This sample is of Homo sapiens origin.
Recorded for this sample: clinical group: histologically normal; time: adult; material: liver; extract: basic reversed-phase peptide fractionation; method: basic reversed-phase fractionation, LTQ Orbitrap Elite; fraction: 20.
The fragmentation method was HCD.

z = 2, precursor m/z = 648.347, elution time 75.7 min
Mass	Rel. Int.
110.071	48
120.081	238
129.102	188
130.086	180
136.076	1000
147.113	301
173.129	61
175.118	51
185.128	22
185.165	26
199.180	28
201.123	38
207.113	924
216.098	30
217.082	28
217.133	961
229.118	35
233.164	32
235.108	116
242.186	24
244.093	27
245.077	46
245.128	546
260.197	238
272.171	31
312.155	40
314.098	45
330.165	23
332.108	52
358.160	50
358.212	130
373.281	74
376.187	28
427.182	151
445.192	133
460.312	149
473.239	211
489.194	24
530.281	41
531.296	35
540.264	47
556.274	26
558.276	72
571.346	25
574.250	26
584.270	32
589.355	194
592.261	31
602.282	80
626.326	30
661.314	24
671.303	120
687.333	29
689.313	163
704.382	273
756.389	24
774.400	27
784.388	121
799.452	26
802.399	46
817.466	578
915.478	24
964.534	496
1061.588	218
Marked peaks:
147.113	y1
260.197	y2
373.281	y3
460.312	y4
589.355	y5
704.382	y6
817.466	y7
964.534	y8
1061.588	y9
531.296	y9 2+
235.108	b2
129.102	y1-H2O
130.086	y1-NH3
242.186	y2-H2O
571.346	y5-H2O
799.452	y7-H2O
207.113	a2
173.129	int. SI-CO
201.123	int. SI
217.082	int. ES
217.133	int. PF-CO
229.118	int. LD
245.077	int. DE
245.128	int. PF
312.155	int. ESI-H2O
314.098	int. DES-H2O
330.165	int. ESI
332.108	int. DES
358.160	int. LDE
358.212	int. PFL
376.187	int. FLD
445.192	int. LDES
473.239	int. PFLD
602.282	int. PFLDE
689.313	int. PFLDES
120.081	immonium F
136.076	immonium Y
Candidate sequences:
1. AYPFLDESIIK (confident, 99%)
Formula: C62H94N12O18; Theoretical neutral mass: 1294.6809 Da; Explained intensity: 87%; Organism: Homo sapiens; Order taken from the database: A1-Y2